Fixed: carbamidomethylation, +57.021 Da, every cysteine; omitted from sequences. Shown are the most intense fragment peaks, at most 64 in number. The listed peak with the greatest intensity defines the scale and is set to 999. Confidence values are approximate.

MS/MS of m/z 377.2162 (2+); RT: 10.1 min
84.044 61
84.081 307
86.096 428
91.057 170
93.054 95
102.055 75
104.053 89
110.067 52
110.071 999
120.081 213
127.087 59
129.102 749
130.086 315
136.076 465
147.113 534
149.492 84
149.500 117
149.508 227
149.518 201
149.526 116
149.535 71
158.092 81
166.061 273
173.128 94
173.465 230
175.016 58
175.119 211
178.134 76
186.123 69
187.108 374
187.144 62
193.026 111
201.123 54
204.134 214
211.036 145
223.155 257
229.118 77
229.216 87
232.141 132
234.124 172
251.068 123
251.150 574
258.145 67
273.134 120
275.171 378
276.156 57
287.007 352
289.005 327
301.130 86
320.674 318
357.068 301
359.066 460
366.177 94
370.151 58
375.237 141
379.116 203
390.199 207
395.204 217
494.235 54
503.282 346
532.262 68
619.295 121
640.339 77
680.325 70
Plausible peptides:
* LHIDAGK 60%
* IHIGEGK 40%
Another sequence also explains some of the peaks.
Fragment ions, assuming the first: 84.081 imm(K-NH3), 86.096 imm(L/I), 110.071 imm(H), 129.102 y1-H2O, 130.086 y1-NH3, 147.113 y1, 186.123 y2-H2O, 187.108 y2-NH3, 204.134 y2, 223.155 a2, 251.150 b2, 258.145 y3-NH3, 275.171 y3, 320.674 y6²⁺, 366.177 HID internal, 390.199 y4, 503.282 y5, 640.339 y6

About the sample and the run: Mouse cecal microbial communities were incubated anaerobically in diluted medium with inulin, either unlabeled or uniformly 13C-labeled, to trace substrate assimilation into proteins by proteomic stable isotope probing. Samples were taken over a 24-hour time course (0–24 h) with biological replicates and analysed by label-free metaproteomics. Proteins were subjected to digestion with trypsin. The mass spectrometer used was Orbitrap Fusion, with HCD as the fragmentation method.